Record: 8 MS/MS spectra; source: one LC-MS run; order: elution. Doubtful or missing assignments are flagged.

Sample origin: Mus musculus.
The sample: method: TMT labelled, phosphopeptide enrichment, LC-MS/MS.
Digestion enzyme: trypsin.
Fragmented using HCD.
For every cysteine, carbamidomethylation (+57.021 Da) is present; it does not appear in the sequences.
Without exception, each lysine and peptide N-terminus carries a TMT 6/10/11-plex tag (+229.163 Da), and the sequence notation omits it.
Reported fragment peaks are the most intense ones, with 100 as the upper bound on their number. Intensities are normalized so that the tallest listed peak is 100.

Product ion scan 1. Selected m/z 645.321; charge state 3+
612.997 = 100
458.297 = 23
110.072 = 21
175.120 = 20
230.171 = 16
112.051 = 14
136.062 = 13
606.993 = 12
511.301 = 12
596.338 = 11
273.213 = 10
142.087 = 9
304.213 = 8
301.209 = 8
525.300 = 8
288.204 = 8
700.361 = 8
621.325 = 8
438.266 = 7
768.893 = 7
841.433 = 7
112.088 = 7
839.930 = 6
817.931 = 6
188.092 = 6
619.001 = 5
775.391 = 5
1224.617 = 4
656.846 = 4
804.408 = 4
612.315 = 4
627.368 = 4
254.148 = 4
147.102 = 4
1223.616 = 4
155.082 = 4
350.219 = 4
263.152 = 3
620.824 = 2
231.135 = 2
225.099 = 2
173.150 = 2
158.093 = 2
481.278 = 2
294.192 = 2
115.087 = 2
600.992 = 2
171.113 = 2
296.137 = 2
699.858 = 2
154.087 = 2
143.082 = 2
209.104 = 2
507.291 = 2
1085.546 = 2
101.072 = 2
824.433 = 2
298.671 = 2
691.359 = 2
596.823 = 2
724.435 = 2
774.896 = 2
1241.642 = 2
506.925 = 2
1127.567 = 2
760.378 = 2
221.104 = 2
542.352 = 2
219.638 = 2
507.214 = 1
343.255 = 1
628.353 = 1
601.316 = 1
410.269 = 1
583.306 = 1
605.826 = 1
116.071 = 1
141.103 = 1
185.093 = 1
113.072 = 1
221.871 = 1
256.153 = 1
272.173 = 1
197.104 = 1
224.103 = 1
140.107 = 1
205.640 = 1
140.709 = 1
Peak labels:
H immonium	110.07
R-NH3 immonium	112.09
y1-NH3	158.09
y1	175.12
b2++	219.64
intact tag	230.17
b3-H2O++	254.15
y5-H3PO4++	256.15
b3++	263.15
a1	273.21
y2	288.20
y5-H2O++	296.14
b4++	298.67
b1	301.21
a2	410.27
b2	438.27
b3-H2O	507.29
y5-H3PO4	511.30
b3	525.30
b4	596.34
y13-H3PO4++	620.82
y15-H3PO4++	699.86
b15-H3PO4++	774.90
Assignment: AHSAPGSGTSSRPGS(ph)IR
Posterior probability: 75%
Also possible: AHSAPGSGTSS(ph)RPGSIR (prob. 5%); other (prob. 20%)
Too few site-determining ions to place the modification firmly.
Observed mass: 1932.941 Da

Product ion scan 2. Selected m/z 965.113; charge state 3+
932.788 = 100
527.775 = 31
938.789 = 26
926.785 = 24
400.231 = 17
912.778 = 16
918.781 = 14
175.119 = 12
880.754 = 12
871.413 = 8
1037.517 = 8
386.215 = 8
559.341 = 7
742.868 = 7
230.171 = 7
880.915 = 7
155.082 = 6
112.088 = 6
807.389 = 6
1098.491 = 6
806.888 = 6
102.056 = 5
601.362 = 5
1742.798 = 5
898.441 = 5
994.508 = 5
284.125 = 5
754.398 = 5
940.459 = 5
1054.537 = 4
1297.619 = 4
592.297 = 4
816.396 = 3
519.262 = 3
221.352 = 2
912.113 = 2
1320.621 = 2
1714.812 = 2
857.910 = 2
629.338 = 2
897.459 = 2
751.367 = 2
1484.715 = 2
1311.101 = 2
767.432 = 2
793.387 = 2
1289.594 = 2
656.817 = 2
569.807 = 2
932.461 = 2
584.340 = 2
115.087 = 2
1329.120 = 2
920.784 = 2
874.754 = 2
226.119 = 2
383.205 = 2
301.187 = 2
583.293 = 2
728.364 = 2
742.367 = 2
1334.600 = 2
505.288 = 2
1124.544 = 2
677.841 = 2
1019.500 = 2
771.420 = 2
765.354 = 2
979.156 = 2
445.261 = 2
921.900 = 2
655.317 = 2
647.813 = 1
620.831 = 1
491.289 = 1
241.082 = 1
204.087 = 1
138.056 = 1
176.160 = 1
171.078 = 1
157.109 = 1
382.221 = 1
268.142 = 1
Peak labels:
E immonium	102.06
R-NH3 immonium	112.09
y1-H2O	157.11
y1	175.12
internal PGA	226.12
intact tag	230.17
internal EPG	284.13
b3++	301.19
y4-H2O	382.22
y4-NH3	383.21
y8++	386.22
y4	400.23
b2	445.26
b7-H3PO4++	505.29
y11-NH3++	519.26
y11++	527.78
b8-H3PO4++	569.81
y12-H2O++	583.29
b3-NH3	584.34
y12++	592.30
b3	601.36
y13-H2O++	647.81
y13++	656.82
b10-H3PO4++	677.84
b11-H3PO4++	742.37
y8-NH3	754.40
b5-H3PO4	767.43
y8	771.42
b12-H3PO4++	806.89
b12-H3PO4++ M+1	807.39
b13-H3PO4++	871.41
prec-H3PO4+++	932.46
y10-NH3	940.46
y11-NH3	1037.52
y11	1054.54
Assignment: SQRPS(ph)LEEESEEEPGEGGTRPGAR
Posterior probability: 98%
Elemental formula: C111[13C]4H187N35[15N]O49P; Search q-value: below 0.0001; Organism: Mus musculus; Observed mass: 2892.317 Da

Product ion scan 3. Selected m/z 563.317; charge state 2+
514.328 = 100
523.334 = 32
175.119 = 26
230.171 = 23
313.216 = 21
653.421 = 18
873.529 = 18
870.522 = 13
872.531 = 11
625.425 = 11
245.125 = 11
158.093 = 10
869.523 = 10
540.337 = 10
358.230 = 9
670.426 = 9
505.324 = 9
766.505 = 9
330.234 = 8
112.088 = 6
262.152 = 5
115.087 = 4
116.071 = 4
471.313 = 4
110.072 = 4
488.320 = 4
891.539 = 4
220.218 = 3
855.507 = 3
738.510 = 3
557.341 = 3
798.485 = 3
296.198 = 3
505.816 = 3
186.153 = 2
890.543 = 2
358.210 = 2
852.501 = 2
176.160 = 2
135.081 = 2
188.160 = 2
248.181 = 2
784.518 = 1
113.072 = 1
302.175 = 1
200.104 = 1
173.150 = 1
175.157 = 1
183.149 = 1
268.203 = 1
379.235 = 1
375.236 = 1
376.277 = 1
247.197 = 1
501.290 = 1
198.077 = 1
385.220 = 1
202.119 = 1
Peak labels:
R-NH3 immonium	112.09
y1-NH3	158.09
y1	175.12
intact tag	230.17
y2-NH3	245.13
y2	262.15
a1	330.23
y3-NH3	358.21
b1	358.23
y3	375.24
b2	471.31
y4	488.32
prec-H3PO4++	514.33
b3-H3PO4	540.34
y5-H3PO4	557.34
b4-H3PO4	653.42
y6-H3PO4	670.43
b5-H3PO4	766.51
Assignment: QLS(ph)LLSR
Posterior probability: 99%
Elemental formula: C43[13C]4H86N12[15N]O16P; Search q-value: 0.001; Organism: Mus musculus; Observed mass: 1124.619 Da

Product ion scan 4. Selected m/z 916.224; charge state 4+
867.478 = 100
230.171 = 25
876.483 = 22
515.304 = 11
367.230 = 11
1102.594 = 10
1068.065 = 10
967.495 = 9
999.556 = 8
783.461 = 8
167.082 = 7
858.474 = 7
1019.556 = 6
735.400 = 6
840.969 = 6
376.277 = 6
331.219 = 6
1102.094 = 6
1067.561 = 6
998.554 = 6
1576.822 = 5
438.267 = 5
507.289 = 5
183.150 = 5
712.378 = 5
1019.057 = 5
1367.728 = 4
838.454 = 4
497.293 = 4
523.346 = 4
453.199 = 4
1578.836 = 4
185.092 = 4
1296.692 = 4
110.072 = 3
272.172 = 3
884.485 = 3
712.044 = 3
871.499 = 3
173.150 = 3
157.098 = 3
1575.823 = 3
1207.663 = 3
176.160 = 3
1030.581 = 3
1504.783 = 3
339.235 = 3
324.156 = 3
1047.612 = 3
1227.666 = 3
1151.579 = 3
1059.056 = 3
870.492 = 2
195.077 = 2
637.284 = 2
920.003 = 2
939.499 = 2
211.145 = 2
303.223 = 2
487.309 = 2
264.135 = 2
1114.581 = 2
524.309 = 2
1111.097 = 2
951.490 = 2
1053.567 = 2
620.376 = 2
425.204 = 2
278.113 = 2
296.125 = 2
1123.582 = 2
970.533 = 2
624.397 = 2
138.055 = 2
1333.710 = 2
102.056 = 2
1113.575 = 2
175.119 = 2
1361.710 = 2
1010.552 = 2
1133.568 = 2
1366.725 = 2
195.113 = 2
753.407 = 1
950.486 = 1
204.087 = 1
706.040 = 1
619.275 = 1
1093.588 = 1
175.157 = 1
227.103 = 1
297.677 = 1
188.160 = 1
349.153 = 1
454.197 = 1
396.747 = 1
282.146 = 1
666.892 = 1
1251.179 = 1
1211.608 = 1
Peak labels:
E immonium	102.06
H immonium	110.07
y1	175.12
intact tag	230.17
y2	272.17
a1	303.22
b1	331.22
y7++	396.75
a3	487.31
b3-H2O	497.29
b3	515.30
y10++	524.31
y5	624.40
y13++	666.89
b6	838.45
y16++	840.97
y17++	884.49
y18++	920.00
a7	939.50
b7	967.50
y19++	970.53
y20-NH3++	1010.55
y20++	1019.06
y20++ M+1	1019.56
y10-NH3	1030.58
y10	1047.61
y21-H3PO4++	1053.57
y22-H3PO4++	1102.09
y22-H3PO4++ M+1	1102.59
a9	1123.58
b9-H2O	1133.57
b9	1151.58
b11	1361.71
Assignment: TPSPPEEPSPLPS(ph)PTASPNHTLAPASPAPVRPR
Posterior probability: 98%
Elemental formula: C156[13C]4H255N43[15N]O52P; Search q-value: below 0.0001; Observed mass: 3660.867 Da

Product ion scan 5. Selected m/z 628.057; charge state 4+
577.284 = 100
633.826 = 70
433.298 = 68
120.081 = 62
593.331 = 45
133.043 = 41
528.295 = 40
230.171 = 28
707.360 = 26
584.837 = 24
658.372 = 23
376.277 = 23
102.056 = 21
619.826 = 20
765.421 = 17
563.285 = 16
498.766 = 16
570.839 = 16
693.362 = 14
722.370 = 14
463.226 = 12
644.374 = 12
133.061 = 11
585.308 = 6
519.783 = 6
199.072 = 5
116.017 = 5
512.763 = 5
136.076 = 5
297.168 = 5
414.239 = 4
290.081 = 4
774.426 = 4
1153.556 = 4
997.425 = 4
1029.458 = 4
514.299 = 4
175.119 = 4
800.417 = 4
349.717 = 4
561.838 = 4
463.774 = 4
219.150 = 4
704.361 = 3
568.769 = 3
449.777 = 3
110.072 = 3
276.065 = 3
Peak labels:
E immonium	102.06
F immonium	120.08
C(cam) immonium	133.04
intact tag	230.17
internal DC	276.07
internal CE	290.08
y3++	297.17
b4-H3PO4++	349.72
y1	376.28
b5-H3PO4++	414.24
y2	433.30
b5++	463.23
b6-H3PO4++	463.77
b6++	512.76
b7-H3PO4++	528.30
b7-NH3++	568.77
b7++	577.28
b8-H3PO4++	584.84
y3	593.33
b8++	633.83
b9-H3PO4++	658.37
y4-H2O	704.36
b9++	707.36
y4	722.37
b11-H3PO4++	765.42
y6	997.43
b7	1153.56
Assignment: RRSS(ph)EVEIFVDCECGK
Posterior probability: 50%
Also possible: RRS(ph)SEVEIFVDCECGK (prob. 50%)
Too few site-determining ions to place the modification firmly.
Organism: Mus musculus; Observed mass: 2508.199 Da

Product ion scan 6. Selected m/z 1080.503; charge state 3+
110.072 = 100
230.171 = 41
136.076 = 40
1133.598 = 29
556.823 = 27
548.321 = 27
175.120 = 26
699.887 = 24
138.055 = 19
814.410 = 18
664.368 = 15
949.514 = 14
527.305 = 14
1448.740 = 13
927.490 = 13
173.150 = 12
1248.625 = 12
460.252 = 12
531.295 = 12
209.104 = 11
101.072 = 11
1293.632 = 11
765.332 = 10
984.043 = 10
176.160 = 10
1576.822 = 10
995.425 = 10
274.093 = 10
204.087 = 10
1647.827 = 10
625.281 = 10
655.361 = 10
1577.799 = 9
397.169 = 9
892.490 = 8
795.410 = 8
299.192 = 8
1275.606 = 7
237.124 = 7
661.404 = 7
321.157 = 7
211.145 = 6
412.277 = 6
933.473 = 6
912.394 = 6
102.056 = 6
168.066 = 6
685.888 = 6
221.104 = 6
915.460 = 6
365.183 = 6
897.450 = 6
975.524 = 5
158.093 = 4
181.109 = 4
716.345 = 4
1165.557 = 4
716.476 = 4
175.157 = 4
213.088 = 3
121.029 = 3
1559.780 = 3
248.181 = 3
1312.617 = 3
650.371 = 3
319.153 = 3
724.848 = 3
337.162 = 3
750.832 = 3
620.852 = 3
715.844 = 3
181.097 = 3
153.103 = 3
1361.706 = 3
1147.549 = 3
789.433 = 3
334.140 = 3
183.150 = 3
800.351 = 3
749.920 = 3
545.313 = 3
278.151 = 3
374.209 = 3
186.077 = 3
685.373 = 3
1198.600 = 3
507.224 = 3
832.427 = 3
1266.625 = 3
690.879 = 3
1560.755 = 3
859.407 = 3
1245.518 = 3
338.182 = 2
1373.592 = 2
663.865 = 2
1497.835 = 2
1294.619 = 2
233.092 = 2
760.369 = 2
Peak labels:
Q immonium	101.07
E immonium	102.06
H immonium	110.07
Y immonium	136.08
y1-NH3	158.09
y1	175.12
internal HA-CO	181.11
internal IP-CO	183.15
internal HA	209.10
internal IP	211.15
intact tag	230.17
y2-NH3	321.16
internal QHA	337.16
y2	338.18
internal PLY	374.21
b1	397.17
b2-H3PO4	412.28
b3-H3PO4	527.31
y4-NH3	531.30
y4	548.32
b3	625.28
y5	661.40
b5-H3PO4	685.37
b11-H3PO4++	715.84
b11-H3PO4++ M+1	716.35
b5-H2O	765.33
b12++	800.35
b6-H3PO4	814.41
y8	892.49
b6	912.39
b7-H3PO4	915.46
y9-CH4SO	975.52
b7-H2O	995.43
y11-CH4SO	1133.60
b9-H3PO4	1165.56
b9-H2O	1245.52
y12-CH4SO	1248.63
y12-H2O	1294.62
y12	1312.62
y13-CH4SO	1361.71
b10-H2O	1373.59
y14-CH4SO	1448.74
y16-CH4SO	1647.83
Assignment: S(ph)LDSAETYSQHAQSLDGTM(ox)GSSIPLYR
Posterior probability: 99%
Elemental formula: C131[13C]4H213N35[15N]O52PS; Organism: Mus musculus; Observed mass: 3238.487 Da

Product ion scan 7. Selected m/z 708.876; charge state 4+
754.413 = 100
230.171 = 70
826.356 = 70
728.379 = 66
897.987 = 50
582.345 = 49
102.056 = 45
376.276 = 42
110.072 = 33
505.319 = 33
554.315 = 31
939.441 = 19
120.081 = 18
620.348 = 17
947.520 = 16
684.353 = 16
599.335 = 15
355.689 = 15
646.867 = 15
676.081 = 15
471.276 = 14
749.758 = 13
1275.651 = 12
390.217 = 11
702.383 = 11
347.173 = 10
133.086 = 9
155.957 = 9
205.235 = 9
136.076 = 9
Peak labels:
E immonium	102.06
intact tag	230.17
y1	376.28
b3-H3PO4	471.28
y2	505.32
y5++	582.35
b4-H3PO4	599.34
y3	620.35
y6++	646.87
y7-NH3++	702.38
b5-H3PO4	728.38
y8++	754.41
b5	826.36
y11++	897.99
b6	939.44
y12++	947.52
Assignment: ATS(ph)QEIVSSISQEWKDEK
Posterior probability: 60%
Also possible: AT(ph)SQEIVSSISQEWKDEK (prob. 35%)
Too few site-determining ions to place the modification firmly.
Organism: Mus musculus; Observed mass: 2831.475 Da

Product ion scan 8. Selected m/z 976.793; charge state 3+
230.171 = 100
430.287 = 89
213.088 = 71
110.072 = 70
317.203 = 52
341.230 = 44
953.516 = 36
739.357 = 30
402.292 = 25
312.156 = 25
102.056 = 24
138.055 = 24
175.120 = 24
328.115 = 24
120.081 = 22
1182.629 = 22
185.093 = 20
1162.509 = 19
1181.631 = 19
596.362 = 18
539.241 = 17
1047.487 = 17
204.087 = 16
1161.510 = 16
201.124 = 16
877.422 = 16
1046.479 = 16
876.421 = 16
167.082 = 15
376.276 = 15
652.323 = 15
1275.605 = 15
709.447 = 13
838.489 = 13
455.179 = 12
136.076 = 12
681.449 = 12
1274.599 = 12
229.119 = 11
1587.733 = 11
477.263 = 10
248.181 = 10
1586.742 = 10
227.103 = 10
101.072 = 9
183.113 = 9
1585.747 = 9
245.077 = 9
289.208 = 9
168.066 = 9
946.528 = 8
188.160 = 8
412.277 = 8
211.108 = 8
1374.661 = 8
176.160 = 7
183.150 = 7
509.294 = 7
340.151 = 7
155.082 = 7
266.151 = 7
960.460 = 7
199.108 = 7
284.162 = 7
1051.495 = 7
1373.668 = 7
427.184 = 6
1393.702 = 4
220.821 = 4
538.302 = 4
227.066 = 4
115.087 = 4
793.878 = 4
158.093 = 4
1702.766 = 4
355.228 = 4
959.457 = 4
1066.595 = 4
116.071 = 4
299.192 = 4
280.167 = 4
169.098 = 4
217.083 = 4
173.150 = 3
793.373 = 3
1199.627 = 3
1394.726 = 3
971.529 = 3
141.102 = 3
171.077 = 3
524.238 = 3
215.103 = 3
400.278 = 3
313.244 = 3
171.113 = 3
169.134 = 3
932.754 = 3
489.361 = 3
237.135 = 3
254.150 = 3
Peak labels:
E immonium	102.06
H immonium	110.07
F immonium	120.08
y1-NH3	158.09
y1	175.12
intact tag	230.17
a1	289.21
internal PDV	312.16
b1	317.20
internal DPD	328.12
a2	402.29
b2-H2O	412.28
internal DPDV	427.18
b2	430.29
y4	539.24
b4-H3PO4	596.36
y5	652.32
b5-H3PO4	709.45
y6	739.36
b6-H3PO4	838.49
y7	876.42
y7 M+1	877.42
b7-H3PO4	953.52
y8-CH4SO	959.46
b7	1051.50
b8-H3PO4	1066.60
y10-CH4SO	1161.51
y10-CH4SO M+1	1162.51
b9-H3PO4	1181.63
b9-H3PO4 M+1	1182.63
y11-CH4SO	1274.60
y11-CH4SO M+1	1275.61
y12-CH4SO	1373.67
y12-CH4SO M+1	1374.66
b11-H3PO4	1393.70
y14-CH4SO	1585.75
y14-CH4SO M+1	1586.74
y14-CH4SO M+2	1587.73
Assignment: SLPS(ph)LEDIDPDVLDSM(ox)HSLGCFR
Posterior probability: 99%
Elemental formula: C119[13C]4H196N30[15N]O45PS2; Organism: Mus musculus; Observed mass: 2927.357 Da